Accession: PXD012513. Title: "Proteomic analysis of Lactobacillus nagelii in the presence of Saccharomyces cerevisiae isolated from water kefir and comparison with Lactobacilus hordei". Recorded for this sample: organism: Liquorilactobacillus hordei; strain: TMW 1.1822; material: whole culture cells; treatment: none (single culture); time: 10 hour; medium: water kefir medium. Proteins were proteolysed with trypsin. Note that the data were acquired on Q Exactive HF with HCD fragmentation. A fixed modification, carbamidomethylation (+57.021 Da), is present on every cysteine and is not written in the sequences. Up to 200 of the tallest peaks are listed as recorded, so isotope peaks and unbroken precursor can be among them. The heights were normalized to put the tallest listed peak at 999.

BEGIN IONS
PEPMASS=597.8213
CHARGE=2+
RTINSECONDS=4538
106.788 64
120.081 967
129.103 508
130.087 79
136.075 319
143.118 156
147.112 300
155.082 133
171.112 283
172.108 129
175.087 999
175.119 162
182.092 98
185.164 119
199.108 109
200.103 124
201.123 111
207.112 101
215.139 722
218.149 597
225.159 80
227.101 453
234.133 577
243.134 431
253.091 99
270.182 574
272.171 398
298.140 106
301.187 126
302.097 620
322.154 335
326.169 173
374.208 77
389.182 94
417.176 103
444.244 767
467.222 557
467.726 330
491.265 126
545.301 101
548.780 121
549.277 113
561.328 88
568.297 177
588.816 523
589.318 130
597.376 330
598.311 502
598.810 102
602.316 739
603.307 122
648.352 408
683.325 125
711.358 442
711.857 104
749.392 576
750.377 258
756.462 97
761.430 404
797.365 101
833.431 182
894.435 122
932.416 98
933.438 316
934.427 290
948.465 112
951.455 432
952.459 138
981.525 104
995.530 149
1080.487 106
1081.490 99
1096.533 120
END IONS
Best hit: QASFLSETLAK
Posterior probability: 99%
PTMs: none
Formula: C53H87N13O18
Calculated monoisotopic mass: 1193.6292 Da
Share of listed intensity explained: 24%
Cleavages seen: 6 of 10
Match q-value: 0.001
Protein: Malonate decarboxylase subunit alpha (BSQ49_04125, A0A3Q8CK19)
Protein positions: 58-68
Observed mass: 1193.628 Da
Fragment annotation: imm. F = 120.08; y1-18 = 129.10; y1-17 = 130.09; y1 = 147.11; a2 = 172.11; b2-18 = 182.09; b2 = 200.10; y2-17 = 201.12; y2 = 218.15; b4-17 = 417.18; y5 = 561.33; parent-18(2+) = 588.82; parent-18(2+) 13C = 589.32; y6 = 648.35; y7 = 761.43; y9 = 995.53